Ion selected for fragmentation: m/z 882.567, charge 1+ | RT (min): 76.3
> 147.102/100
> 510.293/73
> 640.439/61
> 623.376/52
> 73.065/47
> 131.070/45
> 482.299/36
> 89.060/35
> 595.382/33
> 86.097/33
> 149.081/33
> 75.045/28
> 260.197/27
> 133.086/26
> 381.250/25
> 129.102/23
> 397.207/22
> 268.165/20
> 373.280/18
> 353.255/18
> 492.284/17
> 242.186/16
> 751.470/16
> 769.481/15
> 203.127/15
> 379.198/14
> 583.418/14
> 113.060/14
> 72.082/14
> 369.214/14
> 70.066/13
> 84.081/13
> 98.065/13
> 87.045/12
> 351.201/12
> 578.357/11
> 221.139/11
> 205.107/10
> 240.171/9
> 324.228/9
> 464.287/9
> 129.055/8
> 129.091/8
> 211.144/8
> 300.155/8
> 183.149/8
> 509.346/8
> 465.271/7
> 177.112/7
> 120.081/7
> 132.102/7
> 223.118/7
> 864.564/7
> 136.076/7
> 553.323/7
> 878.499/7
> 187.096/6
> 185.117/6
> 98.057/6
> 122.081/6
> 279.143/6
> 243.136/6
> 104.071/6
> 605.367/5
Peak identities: 132.102 y1 +L; 260.197 y2 +K; 373.280 y3 +I; 583.418 y5 +PI; 640.439 y6 +G; 769.481 y7 +E; 243.136 b2 +IE; 300.155 b3 +G; 397.207 b4 +P; 510.293 b5 +I; 623.376 b6 +I; 751.470 b7 +K; 242.186 y2-H2O; 379.198 b4-H2O; 492.284 b5-H2O; 605.367 b6-H2O; 369.214 a4; 482.299 a5; 595.382 a6; 268.165 int. GPI; 324.228 int. PII; 381.250 int. GPII; 70.066 imm(P); 84.081 imm(K-NH3); 86.097 imm(L/I)
Proposed sequence: IEGPIIKL
Confidence: very strong, 99%
PTMs: none
Bond coverage: 7 of 7
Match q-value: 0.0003
Organism: Homo sapiens

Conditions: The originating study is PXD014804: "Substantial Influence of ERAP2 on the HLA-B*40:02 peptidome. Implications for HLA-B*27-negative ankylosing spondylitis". Species of origin: Homo sapiens. Keep in mind that nobody digested this sample with a protease before measuring it. How were the spectra acquired? On Q Exactive, using HCD.